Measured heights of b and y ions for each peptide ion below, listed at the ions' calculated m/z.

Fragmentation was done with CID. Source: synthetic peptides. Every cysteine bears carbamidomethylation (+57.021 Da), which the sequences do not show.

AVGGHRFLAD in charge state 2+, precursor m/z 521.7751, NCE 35
m/z 171.113, ab 5, label b2; m/z 205.082, ab 4, label y2; m/z 211.611, ab 2, label b5(2+); m/z 228.134, ab 2, label b3; m/z 285.156, ab 5, label b4; m/z 289.662, ab 2, label b6(2+);
m/z 311.171, ab 2, label y5(2+); m/z 318.166, ab 2, label y3; m/z 363.196, ab 10, label b7(2+); m/z 379.701, ab 10, label y6(2+); m/z 408.212, ab 12, label y7(2+); m/z 419.738, ab 80, label b8(2+);
m/z 422.215, ab 9, label b5; m/z 436.722, ab 100, label y8(2+); m/z 455.256, ab 89, label b9(2+); m/z 465.234, ab 19, label y4; m/z 486.257, ab 24, label y9(2+); m/z 578.316, ab 10, label b6;
m/z 621.336, ab 10, label y5; m/z 725.384, ab 9, label b7; m/z 758.394, ab 10, label y6; m/z 815.416, ab 5, label y7; m/z 838.468, ab 10, label b8; m/z 872.437, ab 39, label y8;
m/z 909.505, ab 2, label b9

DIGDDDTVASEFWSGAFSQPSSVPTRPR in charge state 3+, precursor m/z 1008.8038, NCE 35
m/z 313.690, ab 2, label y5(2+); m/z 401.167, ab 1, label b4; m/z 498.783, ab 6, label y9(2+); m/z 516.194, ab 2, label b5; m/z 562.812, ab 1, label y10(2+); m/z 606.328, ab 4, label y11(2+);
m/z 626.373, ab 1, label y5; m/z 631.221, ab 2, label b6; m/z 679.862, ab 5, label y12(2+); m/z 715.381, ab 2, label y13(2+); m/z 732.268, ab 3, label b7; m/z 743.892, ab 4, label y14(2+);
m/z 787.408, ab 9, label y15(2+); m/z 831.337, ab 10, label b8; m/z 880.447, ab 6, label y16(2+); m/z 902.374, ab 5, label b9; m/z 953.982, ab 7, label y17(2+); m/z 989.406, ab 1, label b10;
m/z 1018.503, ab 8, label y18(2+); m/z 1062.019, ab 43, label y19(2+); m/z 1097.537, ab 100, label y20(2+); m/z 1147.072, ab 32, label y21(2+); m/z 1197.595, ab 21, label y22(2+); m/z 1255.109, ab 17, label y23(2+);
m/z 1265.517, ab 1, label b12; m/z 1312.622, ab 22, label y24(2+); m/z 1370.136, ab 10, label y25(2+); m/z 1398.647, ab 86, label y26(2+); m/z 1451.596, ab 1, label b13; m/z 1573.808, ab 1, label y15

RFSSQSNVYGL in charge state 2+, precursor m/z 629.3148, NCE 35
m/z 189.123, ab 6, label y2; m/z 304.177, ab 2, label b2; m/z 352.187, ab 48, label y3; m/z 391.209, ab 3, label b3; m/z 451.255, ab 6, label y4; m/z 453.725, ab 25, label b8(2+);
m/z 478.241, ab 2, label b4; m/z 535.257, ab 46, label b9(2+); m/z 563.767, ab 77, label b10(2+); m/z 565.298, ab 3, label y5; m/z 606.299, ab 16, label b5; m/z 652.330, ab 5, label y6;
m/z 693.331, ab 4, label b6; m/z 780.389, ab 1, label y7; m/z 807.374, ab 10, label b7; m/z 867.421, ab 2, label y8; m/z 906.443, ab 100, label b8; m/z 954.453, ab 1, label y9;
m/z 1069.506, ab 30, label b9; m/z 1126.528, ab 6, label b10

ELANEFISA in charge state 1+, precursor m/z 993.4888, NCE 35
m/z 428.214, ab 3, label b4; m/z 557.257, ab 8, label b5; m/z 680.325, ab 3, label y6; m/z 704.325, ab 37, label b6; m/z 751.362, ab 5, label y7; m/z 817.409, ab 100, label b7;
m/z 904.441, ab 38, label b8

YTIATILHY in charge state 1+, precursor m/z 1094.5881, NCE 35
m/z 319.140, ab 6, label y2; m/z 378.202, ab 1, label b3; m/z 432.224, ab 16, label y3; m/z 449.239, ab 3, label b4; m/z 545.308, ab 6, label y4; m/z 550.287, ab 3, label b5;
m/z 646.356, ab 9, label y5; m/z 663.371, ab 8, label b6; m/z 717.393, ab 8, label y6; m/z 776.455, ab 7, label b7; m/z 830.477, ab 5, label y7; m/z 913.514, ab 100, label b8;
m/z 931.525, ab 23, label y8